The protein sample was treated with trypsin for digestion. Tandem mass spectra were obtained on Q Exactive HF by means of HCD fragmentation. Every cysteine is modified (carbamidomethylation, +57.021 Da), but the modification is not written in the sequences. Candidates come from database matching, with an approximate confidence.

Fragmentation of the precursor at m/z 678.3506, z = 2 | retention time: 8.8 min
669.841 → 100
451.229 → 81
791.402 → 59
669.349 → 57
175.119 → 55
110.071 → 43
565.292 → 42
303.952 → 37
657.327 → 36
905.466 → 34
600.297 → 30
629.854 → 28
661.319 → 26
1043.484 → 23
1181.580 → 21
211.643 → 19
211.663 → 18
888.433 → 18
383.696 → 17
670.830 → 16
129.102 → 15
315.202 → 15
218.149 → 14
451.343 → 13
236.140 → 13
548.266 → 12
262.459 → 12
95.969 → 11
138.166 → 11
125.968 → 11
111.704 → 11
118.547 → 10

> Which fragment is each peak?
110.07,H immonium
175.12,y1
451.23,y3
548.27,b4-NH3
565.29,b4
600.30,y9 2+
791.40,y6
888.43,b7-NH3
905.47,b7
1043.48,y8
1181.58,b9

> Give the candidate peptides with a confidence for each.
RRHDKPDFER
Conf.: firm
Other possibilities: n/a

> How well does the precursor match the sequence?
Expected m/z 678.3500; deviation +0.9 ppm.

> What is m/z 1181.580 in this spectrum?
The ion at m/z 1181.580 is b9, corresponding to the first 9 residues (RRHDKPDFE), charge 1+.

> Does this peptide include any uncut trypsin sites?
Yes: after R1 and R2 (2 in all).